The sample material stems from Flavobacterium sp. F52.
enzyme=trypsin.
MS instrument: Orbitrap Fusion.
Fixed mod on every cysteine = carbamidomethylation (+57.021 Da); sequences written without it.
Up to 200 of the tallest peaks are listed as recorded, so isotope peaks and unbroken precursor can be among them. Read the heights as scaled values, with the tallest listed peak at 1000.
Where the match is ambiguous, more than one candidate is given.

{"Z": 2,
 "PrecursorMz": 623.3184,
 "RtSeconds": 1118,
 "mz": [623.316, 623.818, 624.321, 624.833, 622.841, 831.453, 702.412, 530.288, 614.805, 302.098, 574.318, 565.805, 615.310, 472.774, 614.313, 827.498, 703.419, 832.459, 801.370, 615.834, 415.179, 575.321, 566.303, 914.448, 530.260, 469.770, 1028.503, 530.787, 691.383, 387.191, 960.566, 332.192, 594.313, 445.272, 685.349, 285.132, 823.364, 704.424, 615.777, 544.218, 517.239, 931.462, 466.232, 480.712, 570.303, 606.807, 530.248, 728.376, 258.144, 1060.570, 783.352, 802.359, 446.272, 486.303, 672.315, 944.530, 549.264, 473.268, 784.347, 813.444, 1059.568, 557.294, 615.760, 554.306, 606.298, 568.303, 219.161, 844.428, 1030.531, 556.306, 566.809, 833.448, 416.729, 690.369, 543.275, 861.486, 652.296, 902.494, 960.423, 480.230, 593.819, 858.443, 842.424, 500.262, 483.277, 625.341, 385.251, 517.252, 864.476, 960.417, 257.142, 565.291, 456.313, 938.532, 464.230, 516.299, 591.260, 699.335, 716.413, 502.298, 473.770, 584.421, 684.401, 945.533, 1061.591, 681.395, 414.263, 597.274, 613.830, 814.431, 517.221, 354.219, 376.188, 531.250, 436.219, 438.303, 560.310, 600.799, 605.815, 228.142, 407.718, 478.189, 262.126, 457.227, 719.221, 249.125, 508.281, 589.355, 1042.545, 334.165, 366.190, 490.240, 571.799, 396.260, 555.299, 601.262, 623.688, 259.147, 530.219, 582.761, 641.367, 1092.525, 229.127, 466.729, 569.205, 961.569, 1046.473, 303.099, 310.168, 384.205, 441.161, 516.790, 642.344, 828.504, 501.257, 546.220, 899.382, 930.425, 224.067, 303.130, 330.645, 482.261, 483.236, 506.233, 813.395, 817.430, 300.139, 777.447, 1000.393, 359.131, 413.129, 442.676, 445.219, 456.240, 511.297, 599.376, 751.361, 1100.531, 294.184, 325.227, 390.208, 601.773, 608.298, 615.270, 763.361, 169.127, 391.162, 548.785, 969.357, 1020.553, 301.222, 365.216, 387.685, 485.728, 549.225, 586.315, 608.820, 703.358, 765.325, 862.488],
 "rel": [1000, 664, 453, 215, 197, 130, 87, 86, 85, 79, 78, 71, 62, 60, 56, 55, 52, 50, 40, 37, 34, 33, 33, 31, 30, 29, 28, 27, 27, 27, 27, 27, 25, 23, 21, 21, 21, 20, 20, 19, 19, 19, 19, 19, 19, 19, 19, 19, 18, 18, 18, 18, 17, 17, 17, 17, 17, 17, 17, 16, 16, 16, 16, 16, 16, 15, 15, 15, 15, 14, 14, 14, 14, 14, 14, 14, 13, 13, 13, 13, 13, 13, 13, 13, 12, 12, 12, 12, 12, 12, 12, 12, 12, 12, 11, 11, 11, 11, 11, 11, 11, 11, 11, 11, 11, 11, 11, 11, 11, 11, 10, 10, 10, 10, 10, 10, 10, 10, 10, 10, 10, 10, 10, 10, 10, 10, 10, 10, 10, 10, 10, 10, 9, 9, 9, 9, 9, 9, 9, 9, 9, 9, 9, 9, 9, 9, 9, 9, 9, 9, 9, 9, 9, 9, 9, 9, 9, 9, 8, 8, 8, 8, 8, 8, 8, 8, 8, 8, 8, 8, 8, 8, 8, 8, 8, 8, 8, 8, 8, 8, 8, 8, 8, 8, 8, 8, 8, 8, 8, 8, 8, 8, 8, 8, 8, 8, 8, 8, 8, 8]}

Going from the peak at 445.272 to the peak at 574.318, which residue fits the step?
Observed difference: 129.046. Matching residue: glutamate (E). Residue mass: 129.043.

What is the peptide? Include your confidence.
DADIEKEINAK, almost certain, 99%

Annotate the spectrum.
ion	m/z
precursor(2+)	623.316
precursor(2+) M+1	623.818
precursor(2+) M+2	624.321
y7	831.453
y6	702.412
y9(2+)	530.288
precursor-17(2+)	614.805
b3	302.098
y5	574.318
y10(2+)	565.805
precursor-17(2+) M+1	615.310
y8(2+)	472.774
precursor-18(2+)	614.313
y6 M+1	703.419
y7 M+1	832.459
b7	801.370
b4	415.179
y5 M+1	575.321
y10(2+) M+1	566.303
b8	914.448
b9	1028.503
y9(2+) M+1	530.787
y3	332.192
y4	445.272
y6 M+2	704.424
b5	544.218
int. EK	258.144
y9 M+1	1060.570
b7-18	783.352
b6	672.315
y8	944.530
y7-18	813.444
y9	1059.568
y5-17	557.294
y5-18	556.306
y10(2+) M+2	566.809
y6-18	684.401
y8 M+1	945.533
y7-17	814.431
y7-17(2+)	407.718
y9-17	1042.545
b3 M+1	303.099
b9-17(2+)	506.233

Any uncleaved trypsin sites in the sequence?
1, namely after K6.

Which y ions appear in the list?
y3, y4, y5, y6, y7, y8, y9 and y10.

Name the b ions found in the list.
b3, b4, b5, b6, b7, b8 and b9.